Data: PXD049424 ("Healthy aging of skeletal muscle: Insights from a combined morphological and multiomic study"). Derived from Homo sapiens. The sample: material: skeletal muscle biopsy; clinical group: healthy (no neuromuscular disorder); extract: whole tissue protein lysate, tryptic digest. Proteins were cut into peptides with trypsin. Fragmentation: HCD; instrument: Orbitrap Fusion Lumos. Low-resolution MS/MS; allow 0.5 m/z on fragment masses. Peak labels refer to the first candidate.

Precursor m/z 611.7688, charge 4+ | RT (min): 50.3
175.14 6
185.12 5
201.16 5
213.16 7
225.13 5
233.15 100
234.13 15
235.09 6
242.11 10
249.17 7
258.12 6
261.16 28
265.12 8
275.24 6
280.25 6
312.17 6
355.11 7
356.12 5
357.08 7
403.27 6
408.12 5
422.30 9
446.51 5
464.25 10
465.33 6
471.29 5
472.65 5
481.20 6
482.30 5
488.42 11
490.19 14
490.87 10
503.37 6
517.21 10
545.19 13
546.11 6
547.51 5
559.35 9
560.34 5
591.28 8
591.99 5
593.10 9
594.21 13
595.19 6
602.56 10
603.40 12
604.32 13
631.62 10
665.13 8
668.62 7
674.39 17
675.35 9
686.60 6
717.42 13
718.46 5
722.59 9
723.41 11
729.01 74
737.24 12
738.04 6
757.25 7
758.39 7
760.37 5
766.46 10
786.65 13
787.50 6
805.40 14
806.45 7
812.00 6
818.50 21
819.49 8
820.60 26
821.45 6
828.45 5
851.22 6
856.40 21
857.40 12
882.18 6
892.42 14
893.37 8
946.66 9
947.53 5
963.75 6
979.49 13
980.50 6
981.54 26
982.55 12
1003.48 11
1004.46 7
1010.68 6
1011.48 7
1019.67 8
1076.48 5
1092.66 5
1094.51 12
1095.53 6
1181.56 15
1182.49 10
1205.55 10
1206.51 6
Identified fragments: 275.24 (y2); 422.30 (y3); 559.35 (y4); 674.39 (y5); 892.42 (y7); 979.49 (y8); 1094.51 (y9); 1181.56 (y10); 591.28 (y10++); 593.10 (y15+++); 946.66 (y16++); 1092.66 (y18++); 729.01 (y18+++); 261.16 (b2); 233.15 (a2); 805.40 (y6 or b6); 820.60 (y14++ or b14++); 675.35 (y5 iso1); 893.37 (y7 iso1); 980.50 (y8 iso1); 1095.53 (y9 iso1); 1182.49 (y10 iso1)
Candidate peptides: {"FIYEN(deam)HPDVFSDSSMDHFQK": 0.70, "FIYENHPDVFSDSSMDHFQK isolated at M+1": 0.20}
The 1 Da shift has two readings: isotope or deamidation.
Species: Homo sapiens; Observed mass: 2443.046 Da